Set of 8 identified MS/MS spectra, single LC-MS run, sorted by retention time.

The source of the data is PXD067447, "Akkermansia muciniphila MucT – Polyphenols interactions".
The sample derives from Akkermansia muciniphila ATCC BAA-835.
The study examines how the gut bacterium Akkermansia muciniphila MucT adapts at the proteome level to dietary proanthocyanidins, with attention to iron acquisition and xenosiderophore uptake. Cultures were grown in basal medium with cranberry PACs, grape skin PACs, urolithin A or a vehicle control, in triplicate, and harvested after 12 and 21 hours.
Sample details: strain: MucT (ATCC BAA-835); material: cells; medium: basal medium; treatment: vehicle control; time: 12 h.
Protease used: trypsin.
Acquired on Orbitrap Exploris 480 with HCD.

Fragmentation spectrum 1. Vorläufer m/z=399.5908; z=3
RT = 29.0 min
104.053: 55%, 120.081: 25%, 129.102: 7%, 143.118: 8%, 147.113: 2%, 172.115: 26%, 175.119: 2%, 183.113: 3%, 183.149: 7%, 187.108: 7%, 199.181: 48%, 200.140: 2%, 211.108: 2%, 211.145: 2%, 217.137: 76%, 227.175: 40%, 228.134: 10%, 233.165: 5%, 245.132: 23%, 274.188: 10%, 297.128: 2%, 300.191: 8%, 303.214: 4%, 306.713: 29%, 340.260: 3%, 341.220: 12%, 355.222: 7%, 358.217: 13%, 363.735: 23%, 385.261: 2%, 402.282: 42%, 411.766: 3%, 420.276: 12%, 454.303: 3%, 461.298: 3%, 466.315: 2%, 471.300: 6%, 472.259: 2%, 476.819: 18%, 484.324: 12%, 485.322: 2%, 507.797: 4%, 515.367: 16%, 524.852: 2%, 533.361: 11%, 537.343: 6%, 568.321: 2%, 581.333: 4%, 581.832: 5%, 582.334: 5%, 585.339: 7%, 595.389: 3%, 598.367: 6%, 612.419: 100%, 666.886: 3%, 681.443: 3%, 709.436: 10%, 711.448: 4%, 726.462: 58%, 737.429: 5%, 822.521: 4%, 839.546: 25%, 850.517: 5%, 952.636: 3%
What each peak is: 147.113 y1 +K, 303.214 y2 +R, 402.282 y3 +V, 515.367 y4 +I, 612.419 y5 +P, 306.713 y5++, 726.462 y6 +N, 363.735 y6++, 839.546 y7 +L, 420.276 y7++, 952.636 y8 +L, 476.819 y8++, 533.361 y9++ +L, 245.132 b2 +ML, 358.217 b3 +L, 471.300 b4 +L, 585.339 b5 +N, 129.102 y1-H2O, 595.389 y5-NH3, 709.436 y6-NH3, 355.222 y6-NH3++, 822.521 y7-NH3, 411.766 y7-NH3++, 524.852 y9-NH3++, 568.321 b5-NH3, 217.137 a2, 183.149 PI-CO internal, 199.181 LL-CO internal, 200.140 LN-CO internal, 211.145 PI internal, 227.175 LL internal, 228.134 LN internal, 340.260 LLL internal, 341.220 LLN internal, 454.303 LLLN internal, 466.315 PIVR internal, 104.053 Imm-M
Peptide candidates:
* MLLLNPIVRK (almost certain)
PTMs: none; Monoisotopic mass: 1195.7475 Da; Species: Akkermansia muciniphila

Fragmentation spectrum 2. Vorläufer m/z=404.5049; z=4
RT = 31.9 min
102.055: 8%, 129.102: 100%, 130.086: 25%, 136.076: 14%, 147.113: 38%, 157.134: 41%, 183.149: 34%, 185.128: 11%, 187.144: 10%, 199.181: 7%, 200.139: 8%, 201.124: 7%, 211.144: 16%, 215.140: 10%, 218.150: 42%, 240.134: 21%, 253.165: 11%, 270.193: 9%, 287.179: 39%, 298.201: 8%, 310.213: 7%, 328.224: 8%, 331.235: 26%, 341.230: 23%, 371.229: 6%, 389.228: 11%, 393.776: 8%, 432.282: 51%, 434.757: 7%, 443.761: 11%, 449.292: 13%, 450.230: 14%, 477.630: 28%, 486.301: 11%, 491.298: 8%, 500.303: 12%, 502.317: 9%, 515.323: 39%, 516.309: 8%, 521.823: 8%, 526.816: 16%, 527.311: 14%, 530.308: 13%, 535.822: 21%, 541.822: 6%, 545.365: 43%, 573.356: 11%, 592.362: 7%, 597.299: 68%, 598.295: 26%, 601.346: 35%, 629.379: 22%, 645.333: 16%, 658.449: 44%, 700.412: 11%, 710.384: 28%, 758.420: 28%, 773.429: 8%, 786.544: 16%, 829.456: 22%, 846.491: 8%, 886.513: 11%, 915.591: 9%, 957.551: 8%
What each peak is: 147.113 y1 +K, 218.150 y2 +A, 331.235 y3 +L, 432.282 y4 +T, 545.365 y5 +I, 658.449 y6 +L, 786.544 y7 +K, 393.776 y7++, 915.591 y8 +E, 477.630 y12+++, 515.323 y13+++ +L, 185.128 b2 +AL, 341.230 b3 +R, 601.346 b5 +PY, 700.412 b6 +V, 829.456 b7 +E, 957.551 b8 +K, 535.822 b9++ +L, 592.362 b10++ +I, 129.102 y1-H2O, 130.086 y1-NH3, 200.139 y2-H2O, 201.124 y2-NH3, 449.292 y8-H2O++, 629.379 y11-NH3++, 526.816 b9-H2O++, 527.311 b9-NH3++, 157.134 a2, 187.144 IT-CO internal, 215.140 IT internal, 270.193 LR internal, 310.213 LIT-H2O internal, 328.224 LIT internal, 371.229 EKL internal, 530.308 LRPY internal, 102.055 Imm-E, 136.076 Imm-Y
Peptide candidates:
* ALRPYVEKLITLAK (almost certain)
PTMs: none; Monoisotopic mass: 1613.9869 Da; Species: Akkermansia muciniphila

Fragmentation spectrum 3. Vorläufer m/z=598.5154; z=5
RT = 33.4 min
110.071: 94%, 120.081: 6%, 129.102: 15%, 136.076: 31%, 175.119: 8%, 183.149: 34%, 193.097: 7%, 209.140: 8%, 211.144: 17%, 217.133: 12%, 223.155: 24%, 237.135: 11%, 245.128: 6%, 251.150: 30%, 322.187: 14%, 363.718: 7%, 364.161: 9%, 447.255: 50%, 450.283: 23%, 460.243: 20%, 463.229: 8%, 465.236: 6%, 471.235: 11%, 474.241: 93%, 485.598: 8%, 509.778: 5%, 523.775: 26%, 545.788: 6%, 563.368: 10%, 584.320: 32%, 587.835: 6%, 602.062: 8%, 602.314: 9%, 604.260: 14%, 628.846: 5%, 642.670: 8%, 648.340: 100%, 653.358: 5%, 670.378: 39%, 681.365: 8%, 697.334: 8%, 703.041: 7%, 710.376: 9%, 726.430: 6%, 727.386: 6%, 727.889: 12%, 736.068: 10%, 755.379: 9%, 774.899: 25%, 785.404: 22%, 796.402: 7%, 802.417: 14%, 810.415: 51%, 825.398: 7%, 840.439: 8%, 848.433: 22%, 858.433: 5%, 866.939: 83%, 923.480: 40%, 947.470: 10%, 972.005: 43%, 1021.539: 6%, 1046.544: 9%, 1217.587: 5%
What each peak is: 175.119 y1 +R, 322.187 y2 +F, 450.283 y3 +K, 563.368 y4 +L, 726.430 y5 +Y, 363.718 y5++, 670.378 y10++, 447.255 y10+++, 727.889 y11++ +D, 485.598 y11+++, 785.404 y12++ +D, 866.939 y13++ +Y, 923.480 y14++ +L, 972.005 y15++ +P, 648.340 y15+++, 1021.539 y16++ +V, 802.417 y19+++ +PEH, 251.150 b2 +HL, 471.235 b4 +GY, 584.320 b5 +L, 681.365 b6 +P, 810.415 b7 +E, 947.470 b8 +H, 474.241 b8++, 1046.544 b9 +V, 523.775 b9++, 628.846 b11++ +PL, 710.376 b12++ +Y, 825.398 b14++ +DD, 217.133 y3-NH3++, 465.236 b8-H2O++, 223.155 a2, 183.149 LP-CO internal, 209.140 HV-CO internal, 211.144 LP internal, 237.135 HV internal, 364.161 PEH internal, 463.229 PEHV internal, 604.260 PLYDD internal, 110.071 Imm-H, 120.081 Imm-F, 136.076 Imm-Y
Peptide candidates:
* HLGYLPEHVPLYDDQRVTEYLKFR (almost certain)
PTMs: none; Monoisotopic mass: 2987.5294 Da; Species: Akkermansia muciniphila

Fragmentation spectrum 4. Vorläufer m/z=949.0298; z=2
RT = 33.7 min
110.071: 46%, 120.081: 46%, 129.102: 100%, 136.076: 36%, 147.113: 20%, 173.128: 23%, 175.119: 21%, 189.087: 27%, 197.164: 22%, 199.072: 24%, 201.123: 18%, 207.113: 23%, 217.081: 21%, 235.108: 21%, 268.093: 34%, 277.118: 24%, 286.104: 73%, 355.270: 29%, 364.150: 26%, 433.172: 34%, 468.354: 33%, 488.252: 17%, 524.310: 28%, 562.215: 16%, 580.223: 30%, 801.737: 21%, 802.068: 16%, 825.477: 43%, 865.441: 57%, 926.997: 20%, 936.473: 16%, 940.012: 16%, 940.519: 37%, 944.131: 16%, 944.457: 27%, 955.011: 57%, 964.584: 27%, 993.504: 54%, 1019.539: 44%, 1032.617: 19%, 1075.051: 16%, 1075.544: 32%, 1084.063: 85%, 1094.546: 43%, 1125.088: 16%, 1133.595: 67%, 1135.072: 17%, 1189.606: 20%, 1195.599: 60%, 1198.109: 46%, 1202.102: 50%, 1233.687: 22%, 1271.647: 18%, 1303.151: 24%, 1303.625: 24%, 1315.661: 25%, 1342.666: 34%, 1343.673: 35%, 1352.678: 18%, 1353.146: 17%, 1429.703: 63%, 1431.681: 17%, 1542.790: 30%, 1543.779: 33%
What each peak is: 175.119 y1 +R, 865.441 y7, 936.473 y8 +A, 993.504 y9 +G, 1094.546 y10 +T, 1195.599 y11 +T, 1342.666 y12 +F, 1429.703 y13 +S, 1542.790 y14 +L, 355.270 b3 +KLI, 468.354 b4 +L, 1032.617 b10, 488.252 y9-H2O++, 940.012 precursor-H2O++, 940.519 precursor-NH3++, 120.081 Imm-F, 136.076 Imm-Y, 1343.673 y12 M+1
Peptide candidates:
* KLILSFTTGAPETLYSR (almost certain)
PTMs: none; Monoisotopic mass: 1896.0357 Da; Species: Akkermansia muciniphila
Likely interfering peptide: DTSFEVEEGSDFRIPGDAKQIYTLK (3+), giving 147.113 y1, 217.081 b2, 524.310 y4, 580.223 b5, 964.584 y8, 1233.687 y11

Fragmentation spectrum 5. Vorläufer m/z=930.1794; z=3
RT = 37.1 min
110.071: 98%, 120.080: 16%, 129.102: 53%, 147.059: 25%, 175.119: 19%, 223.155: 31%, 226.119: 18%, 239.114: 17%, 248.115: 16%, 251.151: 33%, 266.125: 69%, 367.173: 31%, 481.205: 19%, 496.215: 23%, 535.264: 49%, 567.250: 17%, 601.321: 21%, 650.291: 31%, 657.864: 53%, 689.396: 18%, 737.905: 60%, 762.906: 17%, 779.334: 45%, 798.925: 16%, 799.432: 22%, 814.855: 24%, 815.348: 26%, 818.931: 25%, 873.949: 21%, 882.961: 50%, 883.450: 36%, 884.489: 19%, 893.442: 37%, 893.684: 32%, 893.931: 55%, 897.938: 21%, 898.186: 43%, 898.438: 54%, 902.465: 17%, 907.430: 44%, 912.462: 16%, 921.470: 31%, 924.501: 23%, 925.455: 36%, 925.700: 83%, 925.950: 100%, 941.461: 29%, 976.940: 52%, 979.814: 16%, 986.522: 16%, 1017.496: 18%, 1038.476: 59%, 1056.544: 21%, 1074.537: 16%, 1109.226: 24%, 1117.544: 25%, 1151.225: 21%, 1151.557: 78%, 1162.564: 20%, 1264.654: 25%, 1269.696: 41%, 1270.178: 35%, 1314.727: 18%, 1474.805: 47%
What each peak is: 175.119 y1 +R, 689.396 y6, 1264.654 y12, 1474.805 y14 +PL, 737.905 y14++, 1269.696 y23++, 251.151 b2 +HI, 481.205 b4 +DD, 601.321 b10++, 1314.727 b11 +L, 657.864 b11++, 986.522 b18++, 884.489 b16-H2O++, 223.155 a2, 924.501 precursor-NH3+++, 110.071 Imm-H, 120.080 Imm-F
Peptide candidates:
* HIDDKGFIKFLPLGGFDAKTLTAQR (highly likely)
PTMs: none; Monoisotopic mass: 2787.5072 Da; Species: Akkermansia muciniphila

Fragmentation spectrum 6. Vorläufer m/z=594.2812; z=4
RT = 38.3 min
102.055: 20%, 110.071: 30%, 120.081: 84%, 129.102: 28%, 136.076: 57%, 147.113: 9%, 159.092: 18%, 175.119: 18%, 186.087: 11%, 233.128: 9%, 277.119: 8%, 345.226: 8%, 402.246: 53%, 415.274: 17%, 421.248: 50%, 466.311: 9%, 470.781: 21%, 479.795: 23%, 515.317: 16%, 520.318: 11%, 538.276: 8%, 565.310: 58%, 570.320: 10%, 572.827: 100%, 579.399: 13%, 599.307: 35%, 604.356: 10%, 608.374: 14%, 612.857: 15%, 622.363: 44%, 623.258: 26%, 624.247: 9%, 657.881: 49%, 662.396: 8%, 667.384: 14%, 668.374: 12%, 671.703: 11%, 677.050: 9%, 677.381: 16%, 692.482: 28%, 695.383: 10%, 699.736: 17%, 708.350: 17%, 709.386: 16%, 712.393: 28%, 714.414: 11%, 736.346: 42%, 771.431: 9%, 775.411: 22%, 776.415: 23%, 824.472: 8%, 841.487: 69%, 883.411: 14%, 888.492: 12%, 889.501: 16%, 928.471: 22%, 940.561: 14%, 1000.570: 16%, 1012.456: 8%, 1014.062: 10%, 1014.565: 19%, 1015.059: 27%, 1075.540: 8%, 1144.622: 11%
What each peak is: 175.119 y1 +R, 599.307 y5, 712.393 y6 +I, 928.471 y8 +SE, 1075.540 y9 +F, 538.276 y9++, 623.258 b5, 736.346 b6 +L, 883.411 b7 +F, 1012.456 b8 +E, 708.350 a6, 102.055 Imm-E, 110.071 Imm-H, 120.081 Imm-F, 136.076 Imm-Y
Peptide candidates:
* DRMGYLFEEGTFSEIGMHVR (highly likely)
PTMs: none; Monoisotopic mass: 2373.0882 Da; Species: Akkermansia muciniphila
Likely interfering peptide: ARLFGTEIPNEKRIEASLPYIYGIGR (5+), giving 345.226 y3, 402.246 y4, 565.310 y5, 775.411 b7, 888.492 b8

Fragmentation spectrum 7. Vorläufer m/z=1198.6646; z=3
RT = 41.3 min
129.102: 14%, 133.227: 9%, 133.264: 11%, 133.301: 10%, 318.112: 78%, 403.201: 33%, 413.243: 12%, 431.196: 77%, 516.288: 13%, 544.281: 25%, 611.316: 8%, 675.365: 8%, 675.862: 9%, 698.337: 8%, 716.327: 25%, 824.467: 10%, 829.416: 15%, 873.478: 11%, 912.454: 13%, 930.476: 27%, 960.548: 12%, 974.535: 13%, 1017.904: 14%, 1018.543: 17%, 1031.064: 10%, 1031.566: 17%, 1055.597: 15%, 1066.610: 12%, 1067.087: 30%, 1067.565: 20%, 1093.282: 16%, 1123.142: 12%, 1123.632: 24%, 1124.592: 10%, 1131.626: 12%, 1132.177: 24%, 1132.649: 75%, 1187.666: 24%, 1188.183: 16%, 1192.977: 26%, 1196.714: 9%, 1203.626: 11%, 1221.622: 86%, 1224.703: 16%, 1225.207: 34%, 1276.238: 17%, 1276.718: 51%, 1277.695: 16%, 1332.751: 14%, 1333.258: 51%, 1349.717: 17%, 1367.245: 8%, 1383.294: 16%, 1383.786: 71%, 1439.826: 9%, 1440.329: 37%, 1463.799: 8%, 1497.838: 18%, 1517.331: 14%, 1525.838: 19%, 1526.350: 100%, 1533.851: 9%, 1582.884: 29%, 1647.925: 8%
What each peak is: 873.478 y8, 1067.565 y10 +HG, 1221.622 y12 +PG, 611.316 y12++, 1349.717 y13 +K, 675.365 y13++, 1533.851 y15 +AI, 1224.703 y24++, 1383.294 y27++ +TLC, 1439.826 y28++ +L, 1525.838 y30++ +GD, 318.112 b3 +AMD, 431.196 b4 +L, 544.281 b5 +I, 716.327 b7 +GD, 829.416 b8 +L, 930.476 b9 +T, 974.535 b19++, 1031.064 b20++ +I, 1123.142 b22++ +AI, 1332.751 b26++, 1517.331 b30++, 129.102 y1-H2O, 1203.626 y12-H2O, 1123.632 y22-NH3++, 1187.666 y23-NH3++, 912.454 b9-H2O, 403.201 a4, 516.288 a5, 1192.977 precursor-NH3+++, 675.862 y13++ M+1, 1031.566 b20++ M+1, 1225.207 y24++ M+1
Peptide candidates:
* AMDLIGDLTLCGKPILGHVIAIKPGHGPNTELTAK (highly likely)
PTMs: none; Monoisotopic mass: 3592.9473 Da; Species: Akkermansia muciniphila

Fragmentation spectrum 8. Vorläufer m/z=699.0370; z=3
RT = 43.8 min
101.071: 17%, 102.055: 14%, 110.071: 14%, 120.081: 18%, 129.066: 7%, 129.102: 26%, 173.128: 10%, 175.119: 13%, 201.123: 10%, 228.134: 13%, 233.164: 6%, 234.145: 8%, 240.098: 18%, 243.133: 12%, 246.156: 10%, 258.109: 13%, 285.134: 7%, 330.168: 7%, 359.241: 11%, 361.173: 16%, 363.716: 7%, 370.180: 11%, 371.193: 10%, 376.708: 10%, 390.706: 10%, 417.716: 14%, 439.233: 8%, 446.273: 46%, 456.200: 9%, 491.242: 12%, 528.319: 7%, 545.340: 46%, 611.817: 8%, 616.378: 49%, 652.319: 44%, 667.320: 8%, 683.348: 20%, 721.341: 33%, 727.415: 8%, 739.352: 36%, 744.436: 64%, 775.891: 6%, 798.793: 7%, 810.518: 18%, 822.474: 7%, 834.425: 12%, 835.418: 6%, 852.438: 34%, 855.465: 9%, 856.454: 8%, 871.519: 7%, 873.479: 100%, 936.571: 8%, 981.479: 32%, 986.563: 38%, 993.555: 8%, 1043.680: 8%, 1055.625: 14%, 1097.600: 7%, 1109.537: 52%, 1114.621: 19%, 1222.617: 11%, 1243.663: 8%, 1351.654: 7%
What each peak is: 175.119 y1 +R, 246.156 y2 +A, 359.241 y3 +L, 446.273 y4 +S, 545.340 y5 +V, 616.378 y6 +A, 744.436 y7 +Q, 873.479 y8 +E, 986.563 y9 +I, 1114.621 y10 +Q, 1243.663 y11 +E, 285.134 b2 +HF, 456.200 b4 +NG, 652.319 b6 +PV, 739.352 b7 +S, 370.180 b7++, 852.438 b8 +L, 981.479 b9 +E, 491.242 b9++, 1109.537 b10 +Q, 1222.617 b11 +I, 611.817 b11++, 1351.654 b12 +E, 775.891 b14++ +QA, 528.319 y5-NH3, 727.415 y7-NH3, 363.716 y7-H2O++, 855.465 y8-H2O, 856.454 y8-NH3, 1097.600 y10-NH3, 721.341 b7-H2O, 361.173 b7-H2O++, 834.425 b8-H2O, 417.716 b8-H2O++, 173.128 SL-CO internal, 201.123 SL internal, 240.098 EQ-H2O internal, 243.133 LE internal, 258.109 EQ internal, 330.168 SLE internal, 371.193 LEQ internal, 101.071 Imm-Q, 102.055 Imm-E, 110.071 Imm-H, 120.081 Imm-F
Peptide candidates:
* HFNGPVSLEQIEQAVSLAR (almost certain)
PTMs: none; Monoisotopic mass: 2094.0858 Da; Species: Akkermansia muciniphila